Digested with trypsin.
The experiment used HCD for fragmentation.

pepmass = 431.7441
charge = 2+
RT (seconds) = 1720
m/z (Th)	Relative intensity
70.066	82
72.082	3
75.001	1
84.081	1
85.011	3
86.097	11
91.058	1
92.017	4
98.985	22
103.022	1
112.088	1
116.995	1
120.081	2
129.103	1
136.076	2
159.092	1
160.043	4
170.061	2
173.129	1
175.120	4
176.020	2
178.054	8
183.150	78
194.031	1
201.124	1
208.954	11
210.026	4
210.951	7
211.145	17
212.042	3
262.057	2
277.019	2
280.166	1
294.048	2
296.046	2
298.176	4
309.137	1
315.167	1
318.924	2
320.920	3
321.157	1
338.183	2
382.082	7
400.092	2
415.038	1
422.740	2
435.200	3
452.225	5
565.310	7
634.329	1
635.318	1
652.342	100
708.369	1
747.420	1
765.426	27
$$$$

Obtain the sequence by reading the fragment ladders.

The precursor at m/z 431.7441, charge 2+, has a neutral mass of 861.474 Da.

Beginning at water plus a proton (19.018), read the y ions from the C-terminus:
y1 175.120: +156.102 = R
y2 338.183: +163.063 = Y
y3 452.225: +114.042 = N
y4 565.310: +113.085 = L/I
y5 652.342: +87.032 = S
y6 765.426: +113.084 = L/I
Delta mass, final y ion to intact peptide (MH+): 97.05 = P

Reading the b ions from the N-terminus, with a proton (1.007) as the start:
b2 211.145: +210.138 = a gap, perhaps L/I + P
b3 298.176: +87.031 = S

The peptide that matches is PISINYR, with a calculated mass of 861.471 Da. Telling L from I takes more than these masses.

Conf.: very high
Annotated peaks:
- y5, 652.34
- Imm-P, 70.07
- a2, 183.15
- y6, 765.43
- b2, 211.15
- Imm-L/I, 86.10
- y4, 565.31
- y3, 452.23
- y1, 175.12
- b3, 298.18
- y3-NH3, 435.20
- prec-H2O^2, 422.74
- Imm-Y, 136.08
- y2, 338.18
- y2-NH3, 321.16
- y5-NH3, 635.32
- int. IS, 201.12
- y6-H2O, 747.42
- b3-H2O, 280.17
- int. SIN, 315.17
- y5-H2O, 634.33
- int. IS-CO, 173.13
- Imm-R-NH3, 112.09